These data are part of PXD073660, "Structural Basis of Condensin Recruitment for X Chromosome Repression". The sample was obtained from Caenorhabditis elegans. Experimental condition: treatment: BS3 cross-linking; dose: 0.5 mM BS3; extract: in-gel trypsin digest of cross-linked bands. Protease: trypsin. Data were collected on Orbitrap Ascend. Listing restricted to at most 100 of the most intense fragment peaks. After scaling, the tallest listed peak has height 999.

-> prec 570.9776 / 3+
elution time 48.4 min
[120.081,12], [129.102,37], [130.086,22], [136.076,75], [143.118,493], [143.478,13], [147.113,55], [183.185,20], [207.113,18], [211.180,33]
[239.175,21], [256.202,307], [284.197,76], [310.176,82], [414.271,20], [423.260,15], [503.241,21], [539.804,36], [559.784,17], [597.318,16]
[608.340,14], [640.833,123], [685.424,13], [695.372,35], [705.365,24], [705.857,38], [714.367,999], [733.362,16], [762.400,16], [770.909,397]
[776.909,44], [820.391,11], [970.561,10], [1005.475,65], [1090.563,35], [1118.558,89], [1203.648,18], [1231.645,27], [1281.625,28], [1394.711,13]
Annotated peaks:
* 147.113 = y1
* 310.176 = y2
* 423.260 = y3
* 608.340 = y5
* 695.372 = y6
* 539.804 = y9^2
* 597.318 = y10^2
* 640.833 = y11^2
* 714.367 = y12^2
* 770.909 = y13^2
* 284.197 = b2
* 129.102 = y1-H2O
* 130.086 = y1-NH3
* 705.365 = y12-H2O^2
* 705.857 = y12-NH3^2
* 762.400 = y13-NH3^2
* 143.118 = a1
* 256.202 = a2
* 120.081 = immonium F
* 136.076 = immonium Y
Call: [+57.0215]-ILFSDRNISGQIYK
Certainty: very likely, 85%
Also possible: something unlisted - long shot, 15%
Modifications: carbamidomethylation on the N-terminus
Calculated monoisotopic mass: 1709.9101 Da
Intensity explained: 84%
Bond coverage: 10 of 13
Protein match: Zinc finger protein sdc-3 (sdc-3, P34706)
Protein positions: 1840-1853
Species: Caenorhabditis elegans
Measured neutral mass: 1709.911 Da